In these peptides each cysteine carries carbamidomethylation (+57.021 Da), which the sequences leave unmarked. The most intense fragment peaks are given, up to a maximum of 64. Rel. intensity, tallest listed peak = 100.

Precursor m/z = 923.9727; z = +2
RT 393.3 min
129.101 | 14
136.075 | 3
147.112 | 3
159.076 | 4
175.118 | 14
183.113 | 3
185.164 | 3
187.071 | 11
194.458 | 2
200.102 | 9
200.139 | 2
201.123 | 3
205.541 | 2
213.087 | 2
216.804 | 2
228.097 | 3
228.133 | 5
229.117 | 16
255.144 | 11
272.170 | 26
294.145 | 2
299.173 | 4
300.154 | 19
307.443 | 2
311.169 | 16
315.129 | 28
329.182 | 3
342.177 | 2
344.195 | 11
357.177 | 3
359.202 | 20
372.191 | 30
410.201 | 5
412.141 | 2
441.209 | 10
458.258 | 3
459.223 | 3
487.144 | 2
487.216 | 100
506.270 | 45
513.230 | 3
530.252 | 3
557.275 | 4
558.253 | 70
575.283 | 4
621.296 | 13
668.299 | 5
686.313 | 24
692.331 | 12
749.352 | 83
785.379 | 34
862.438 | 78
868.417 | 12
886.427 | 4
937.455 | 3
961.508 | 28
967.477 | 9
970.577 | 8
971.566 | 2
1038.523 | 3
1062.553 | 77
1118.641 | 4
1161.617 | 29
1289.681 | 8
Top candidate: [Gln->pyro-Glu]-QFIDAQVTVIGADFSPR [99%]
Chemical formula: C84H127N21O26
Mass error: +2.6 ppm
Share of listed intensity explained: 90%
Cleavages seen: 14 of 16
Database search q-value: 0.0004
From protein: FAD dependent oxidoreductase domain-containing protein (TRIADDRAFT_64116, B3S2T6)
Precursor neutral mass: 1845.931 Da
Order taken from the database: Q1-I3
What each peak is: {"DA-CO internal": 159.076, "y1": 175.118, "VT-H2O internal": 183.113, "DA internal": 187.071, "AQ internal": 200.102, "QV-CO internal": 200.139, "VT internal": 201.123, "QV internal": 228.133, "ID internal": 229.117, "y2-NH3": 255.144, "y2": 272.170, "AQV internal": 299.173, "IDA internal": 300.154, "QVT-H2O internal": 311.169, "DAQ internal": 315.129, "QVT internal": 329.182, "y3-NH3": 342.177, "a3": 344.195, "IGAD internal": 357.177, "y3": 359.202, "b3": 372.191, "a4": 459.223, "b4": 487.216, "y4": 506.270, "b5": 558.253, "y5": 621.296, "b6-H2O": 668.299, "b6": 686.313, "y6": 692.331, "y7": 749.352, "b7": 785.379, "y8": 862.438, "b8-H2O": 868.417, "b8": 886.427, "y9": 961.508, "b9-H2O": 967.477, "y10": 1062.553, "y11": 1161.617, "y12": 1289.681}

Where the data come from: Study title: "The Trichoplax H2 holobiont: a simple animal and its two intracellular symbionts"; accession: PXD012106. The analysed material came from Trichoplax sp. H2. Experimental condition: material: whole animals. Proteolytic enzyme: trypsin. The instrument was Q Exactive, and the fragmentation method was HCD.